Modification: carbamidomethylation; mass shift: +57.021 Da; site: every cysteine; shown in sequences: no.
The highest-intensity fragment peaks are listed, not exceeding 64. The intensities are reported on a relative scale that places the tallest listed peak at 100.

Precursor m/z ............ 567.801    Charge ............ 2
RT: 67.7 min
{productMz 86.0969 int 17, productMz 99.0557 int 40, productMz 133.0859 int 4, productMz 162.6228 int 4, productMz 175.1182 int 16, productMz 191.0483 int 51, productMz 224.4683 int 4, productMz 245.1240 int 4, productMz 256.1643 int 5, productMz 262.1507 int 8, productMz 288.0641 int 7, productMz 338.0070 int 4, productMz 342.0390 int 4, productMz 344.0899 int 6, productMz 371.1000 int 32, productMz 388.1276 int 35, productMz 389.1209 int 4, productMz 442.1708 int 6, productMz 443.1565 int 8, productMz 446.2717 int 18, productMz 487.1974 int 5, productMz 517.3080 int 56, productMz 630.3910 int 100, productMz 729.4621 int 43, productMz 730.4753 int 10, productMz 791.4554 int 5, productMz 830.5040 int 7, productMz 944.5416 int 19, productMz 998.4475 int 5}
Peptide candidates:
  [Carbamyl]-M[Oxidation]NTVIAALSR - 99%
Modified residues: carbamylation on the N-terminus and oxidation on M1
Share of listed intensity explained: 74%
Backbone bonds with an ion: 8 of 9
Protein match: Corticosteroid-binding globulin (SERPINA6, P08185)
Order taken from the database: A7-L8
Matched peaks: 86.0969 -> imm. L/I, 175.1182 -> y(1), 191.0483 -> b(1), 245.1240 -> y(2)-NH3, 256.1643 -> int IAA, 262.1507 -> y(2), 288.0641 -> b(2)-NH3, 388.1276 -> b(3)-H2O, 446.2717 -> y(4), 487.1974 -> b(4)-H2O, 517.3080 -> y(5), 630.3910 -> y(6), 729.4621 -> y(7), 830.5040 -> y(8), 944.5416 -> y(9)

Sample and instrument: The biological source of the sample is Homo sapiens. Recorded for this sample: material: lung tissue; clinical group: lung squamous cell carcinoma tumor; method: label-free LC-MS/MS, Q Exactive, basic reversed-phase fractionation; fraction: bRPLC fraction 01. Peptides were generated by digestion with trypsin. Fragmented by HCD.